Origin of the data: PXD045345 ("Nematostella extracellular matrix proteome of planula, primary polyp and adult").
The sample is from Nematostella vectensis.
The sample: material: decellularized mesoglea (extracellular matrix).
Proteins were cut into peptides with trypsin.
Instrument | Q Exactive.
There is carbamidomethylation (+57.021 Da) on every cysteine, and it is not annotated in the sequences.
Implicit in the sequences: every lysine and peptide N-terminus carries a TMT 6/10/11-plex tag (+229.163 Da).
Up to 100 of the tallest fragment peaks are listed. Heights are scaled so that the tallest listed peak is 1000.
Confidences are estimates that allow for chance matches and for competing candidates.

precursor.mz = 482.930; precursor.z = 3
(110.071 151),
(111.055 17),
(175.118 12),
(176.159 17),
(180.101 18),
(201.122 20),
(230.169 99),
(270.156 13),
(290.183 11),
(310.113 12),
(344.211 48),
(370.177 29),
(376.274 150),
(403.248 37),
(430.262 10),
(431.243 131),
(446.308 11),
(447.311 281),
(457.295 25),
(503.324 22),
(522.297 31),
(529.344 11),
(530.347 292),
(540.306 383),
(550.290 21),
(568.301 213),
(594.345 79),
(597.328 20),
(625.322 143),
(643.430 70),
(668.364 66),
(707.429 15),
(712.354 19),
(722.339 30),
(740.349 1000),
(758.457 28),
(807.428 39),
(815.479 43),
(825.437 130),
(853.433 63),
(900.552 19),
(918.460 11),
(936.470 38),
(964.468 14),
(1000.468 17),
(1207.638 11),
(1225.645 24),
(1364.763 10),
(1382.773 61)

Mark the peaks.
376.274  y1
447.311  y2
594.345  y3
707.429  y4
344.211  b1
431.243  b2
568.301  b3
625.322  b4
740.349  b5
853.433  b6
1000.468  b7
530.347  y3-CH4SO
643.430  y4-CH4SO
758.457  y5-CH4SO
815.479  y6-CH4SO
550.290  b3-H2O
722.339  b5-H2O
936.470  b7-CH4SO
403.248  a2
540.306  a3
597.328  a4
712.354  a5
825.437  a6
310.113  internal HGD
110.071  immonium H
230.169  whole tag

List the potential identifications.
NSHGDIM[Oxidation]AK
Certainty: 99%

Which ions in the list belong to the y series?
y1, y2, y3 and y4.

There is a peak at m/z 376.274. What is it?
m/z 376.274: y1, the last residue (K), charge 1+.

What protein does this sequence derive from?
carbonic anhydrase (NEMVEDRAFT_v1g107048, A7S762), residues 217 to 225.

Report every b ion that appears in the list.
b1, b2, b3, b4, b5, b6 and b7.